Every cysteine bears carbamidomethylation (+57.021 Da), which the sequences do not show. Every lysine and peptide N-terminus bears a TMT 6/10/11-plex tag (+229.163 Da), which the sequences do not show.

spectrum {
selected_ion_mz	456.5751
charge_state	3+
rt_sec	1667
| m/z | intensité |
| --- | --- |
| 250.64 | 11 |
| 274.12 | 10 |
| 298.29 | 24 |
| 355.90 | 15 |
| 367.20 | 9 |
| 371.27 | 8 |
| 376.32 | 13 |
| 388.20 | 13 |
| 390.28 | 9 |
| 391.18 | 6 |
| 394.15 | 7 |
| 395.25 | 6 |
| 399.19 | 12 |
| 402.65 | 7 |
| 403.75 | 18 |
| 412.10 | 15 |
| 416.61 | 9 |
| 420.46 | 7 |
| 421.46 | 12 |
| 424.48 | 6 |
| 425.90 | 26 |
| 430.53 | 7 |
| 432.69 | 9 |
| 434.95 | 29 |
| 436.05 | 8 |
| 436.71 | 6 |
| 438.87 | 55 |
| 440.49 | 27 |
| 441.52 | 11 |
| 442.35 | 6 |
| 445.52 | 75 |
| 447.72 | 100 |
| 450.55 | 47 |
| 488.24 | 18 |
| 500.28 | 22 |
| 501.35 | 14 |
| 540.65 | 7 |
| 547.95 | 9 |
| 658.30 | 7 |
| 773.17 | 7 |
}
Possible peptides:
* HIN[Deamidated]DSAPEVR, 95%
Elemental formula: C55[13C]4H95N16[15N]O20; Error: -0.7 ppm; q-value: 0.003; From protein: Cytoskeleton-associated protein 5 (CKAP5, Q14008); Organism: Homo sapiens; Order not fixed by the main ion series: I2-N3, P7-E8, V9-R10
Fragment assignments:
mz,ion
450.55,precursor-H2O³⁺
434.95,b6²⁺
425.90,b6-H2O²⁺
298.29,b3²⁺
500.28,y4
355.90,b4²⁺
399.19,b5²⁺
250.64,y4²⁺
274.12,y2
390.28,b5-H2O²⁺
367.20,b1
547.95,b8²⁺
658.30,y6

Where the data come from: Taxon: Homo sapiens. Recorded for this sample: run type: fraction series; material: hiPSC-derived pancreatic endocrine cells and adult pancreatic islets (mixed in TMT pool); extract: basic pH reversed-phase peptide fraction. The protein sample was treated with trypsin for digestion. Instrument = Orbitrap Fusion; fragmentation = CID. MS2 resolution: low (0.5 m/z tolerance).